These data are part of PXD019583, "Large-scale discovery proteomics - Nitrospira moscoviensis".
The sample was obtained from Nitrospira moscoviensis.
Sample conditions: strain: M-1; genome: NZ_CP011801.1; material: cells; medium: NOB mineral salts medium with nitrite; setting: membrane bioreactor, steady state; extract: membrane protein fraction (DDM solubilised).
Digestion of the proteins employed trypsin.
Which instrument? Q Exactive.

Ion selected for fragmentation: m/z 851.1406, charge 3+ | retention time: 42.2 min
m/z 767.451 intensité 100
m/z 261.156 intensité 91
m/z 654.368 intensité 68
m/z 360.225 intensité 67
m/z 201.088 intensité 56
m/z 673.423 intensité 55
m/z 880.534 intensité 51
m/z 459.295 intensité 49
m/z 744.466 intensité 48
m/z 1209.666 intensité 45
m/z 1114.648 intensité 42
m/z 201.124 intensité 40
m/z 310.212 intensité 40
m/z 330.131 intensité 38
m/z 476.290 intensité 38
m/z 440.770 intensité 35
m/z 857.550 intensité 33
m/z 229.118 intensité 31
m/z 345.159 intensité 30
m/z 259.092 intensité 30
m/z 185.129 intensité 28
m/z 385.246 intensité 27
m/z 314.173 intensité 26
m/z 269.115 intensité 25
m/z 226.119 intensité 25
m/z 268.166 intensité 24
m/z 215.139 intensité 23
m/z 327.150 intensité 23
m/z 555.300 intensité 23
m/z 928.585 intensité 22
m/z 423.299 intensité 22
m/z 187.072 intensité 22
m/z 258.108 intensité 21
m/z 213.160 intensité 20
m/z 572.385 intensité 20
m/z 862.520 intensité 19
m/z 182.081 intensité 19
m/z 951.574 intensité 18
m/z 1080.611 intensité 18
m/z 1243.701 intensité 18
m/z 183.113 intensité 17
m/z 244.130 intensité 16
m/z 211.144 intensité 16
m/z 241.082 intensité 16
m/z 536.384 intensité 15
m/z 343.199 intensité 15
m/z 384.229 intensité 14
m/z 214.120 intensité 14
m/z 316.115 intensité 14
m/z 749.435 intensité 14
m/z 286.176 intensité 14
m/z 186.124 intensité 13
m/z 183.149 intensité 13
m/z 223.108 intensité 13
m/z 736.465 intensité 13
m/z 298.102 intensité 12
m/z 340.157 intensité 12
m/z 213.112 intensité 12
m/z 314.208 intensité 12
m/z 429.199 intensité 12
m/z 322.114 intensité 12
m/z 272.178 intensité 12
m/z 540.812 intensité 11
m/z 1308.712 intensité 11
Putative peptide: [+27.9949]-MGKPLVIIAEEVEGEALATLVVNK [55%]
Observed mass: 2550.400 Da
What each peak is: 183.149 [int PL-CO], 185.129 [int IA], 186.124 [int GK], 187.072 [int EG], 201.088 [int AE], 201.124 [int EV-CO], 211.144 [int PL], 213.160 [int LV], 214.120 [int VN], 215.139 [int TL], 229.118 [int EV], 241.082 [int EE-H2O], 244.130 [y2-NH3+], 258.108 [int GEA], 259.092 [int EE], 261.156 [y2+], 268.166 [int LAT-H2O], 286.176 [int LAT], 298.102 [int EGE-H2O], 310.212 [int PLV], 314.173 [int IAE], 314.208 [int TLV], 316.115 [int EGE], 327.150 [b3-H2O+], 330.131 [int AEE], 343.199 [y3-NH3+], 345.159 [b3+], 360.225 [y3+], 384.229 [b7++], 385.246 [int ATLV], 423.299 [int PLVI], 429.199 [int AEEV], 440.770 [b8++], 459.295 [y4+], 476.290 [b9++], 536.384 [int PLVII], 540.812 [b10++], 555.300 [b5+], 572.385 [y5+], 654.368 [b6+], 673.423 [y6+], 744.466 [y7+], 749.435 [b7-H2O+], 767.451 [b7+], 857.550 [y8+], 862.520 [b8-H2O+], 880.534 [b8+], 928.585 [y9+], 951.574 [b9+], 1080.611 [b10+], 1114.648 [y11+], 1209.666 [b11+], 1243.701 [y12+], 1308.712 [b12+]